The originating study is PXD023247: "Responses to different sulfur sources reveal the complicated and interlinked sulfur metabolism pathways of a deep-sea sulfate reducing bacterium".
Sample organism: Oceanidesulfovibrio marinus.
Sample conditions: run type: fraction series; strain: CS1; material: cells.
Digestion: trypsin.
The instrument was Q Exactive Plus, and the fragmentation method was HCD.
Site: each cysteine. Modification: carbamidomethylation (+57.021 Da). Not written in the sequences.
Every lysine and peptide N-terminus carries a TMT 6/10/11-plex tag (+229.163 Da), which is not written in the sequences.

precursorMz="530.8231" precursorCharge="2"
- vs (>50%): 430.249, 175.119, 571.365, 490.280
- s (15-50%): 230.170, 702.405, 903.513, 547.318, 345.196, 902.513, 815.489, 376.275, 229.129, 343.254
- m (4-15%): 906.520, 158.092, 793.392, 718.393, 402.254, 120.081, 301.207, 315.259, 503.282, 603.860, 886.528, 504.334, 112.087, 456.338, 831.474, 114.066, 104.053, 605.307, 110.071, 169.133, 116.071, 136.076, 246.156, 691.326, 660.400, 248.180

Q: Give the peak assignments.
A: y1 (175.119); b3 (571.365); y4 (490.280); tag ion (230.170); b4 (702.405); b5 (815.489); y2-NH3 (229.129); b1 (343.254); y1-NH3 (158.092); y6 (718.393); a1 (315.259); b6 (886.528); imm R-NH3 (112.087); b2 (456.338); imm M (104.053); y5 (605.307); y2 (246.156)

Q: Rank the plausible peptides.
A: LIDMIAR (confidence 99%)

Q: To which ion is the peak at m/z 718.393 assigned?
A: The peak at m/z 718.393 comes from y6, that is, the last 6 residues (IDMIAR), charge 1+.

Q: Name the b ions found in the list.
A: b1, b2, b3, b4, b5 and b6.